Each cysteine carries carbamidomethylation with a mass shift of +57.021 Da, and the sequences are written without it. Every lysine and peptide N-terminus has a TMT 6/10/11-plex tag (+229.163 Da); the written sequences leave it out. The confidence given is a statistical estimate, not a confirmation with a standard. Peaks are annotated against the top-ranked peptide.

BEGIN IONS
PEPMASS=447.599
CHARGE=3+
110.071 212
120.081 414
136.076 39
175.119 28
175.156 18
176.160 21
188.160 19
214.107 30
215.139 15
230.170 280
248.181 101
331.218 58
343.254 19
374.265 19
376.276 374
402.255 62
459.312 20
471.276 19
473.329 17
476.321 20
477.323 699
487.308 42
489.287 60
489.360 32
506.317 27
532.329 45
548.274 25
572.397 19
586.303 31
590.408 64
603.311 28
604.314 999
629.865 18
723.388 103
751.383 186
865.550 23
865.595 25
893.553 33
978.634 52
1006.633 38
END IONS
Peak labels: {"y1": 376.276, "y2": 477.323, "y3": 590.408, "b1": 331.218, "b2": 402.255, "b3": 489.287, "b4": 604.314, "b5": 751.383, "y2-H2O": 459.312, "y3-H2O": 572.397, "b3-H2O": 471.276, "b4-H2O": 586.303, "a2": 374.265, "a5": 723.388, "internal-IT": 215.139, "Imm-F": 120.081, "intact tag": 230.170}
Proposed sequence: TASDFITK
P(correct): 99%
Monoisotopic mass: 1339.7753 Da | Share of listed intensity explained: 79% | Backbone bonds with an ion: 7 of 7 | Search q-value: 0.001 | Protein match: Gelsolin (GSN, P06396) | Location: 361-368 | Order not shown by the fragments: none

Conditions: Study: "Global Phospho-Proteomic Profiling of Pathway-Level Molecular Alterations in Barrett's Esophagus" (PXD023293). The sample originates from Homo sapiens. Recorded for this sample: material: esophageal biopsy; multiplexed: Barrett's esophagus, paired adjacent normal and non-Barrett's control biopsies. Proteolysis: trypsin. The data come from Q Exactive HF-X. The peak lists were processed by MaxQuant, which moves fragments of known charge to their 1+ m/z.